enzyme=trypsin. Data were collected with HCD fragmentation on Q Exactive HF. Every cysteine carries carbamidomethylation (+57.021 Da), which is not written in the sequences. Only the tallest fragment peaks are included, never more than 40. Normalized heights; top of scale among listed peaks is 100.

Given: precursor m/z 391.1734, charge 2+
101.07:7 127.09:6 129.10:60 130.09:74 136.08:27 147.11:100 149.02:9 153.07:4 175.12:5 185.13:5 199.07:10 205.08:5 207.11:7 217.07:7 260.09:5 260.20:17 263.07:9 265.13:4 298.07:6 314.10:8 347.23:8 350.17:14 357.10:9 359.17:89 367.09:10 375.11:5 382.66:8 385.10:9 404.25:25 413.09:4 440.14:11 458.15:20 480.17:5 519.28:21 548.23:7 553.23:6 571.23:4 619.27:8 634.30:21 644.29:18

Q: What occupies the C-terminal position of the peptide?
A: Lysine, written K.

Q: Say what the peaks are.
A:
147.11  y1 +K
260.20  y2 +I
347.23  y3 +S
404.25  y4 +G
519.28  y5 +D
634.30  y6 +D
263.07  b2 +M[Oxidation]D
129.10  y1-18
130.09  y1-17
199.07  b2-64
314.10  b3-64
458.15  b5-64
571.23  b6-64
359.17  precursor-64^2+
382.66  precursor-17^2+
260.09  internal DGS
375.11  internal DDGS

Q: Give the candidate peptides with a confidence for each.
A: {"M[Oxidation]DDGSIK": 0.99}

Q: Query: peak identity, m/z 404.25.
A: The peak at m/z 404.25 is assigned to y4, which represents the last 4 residues (GSIK), charge 1+.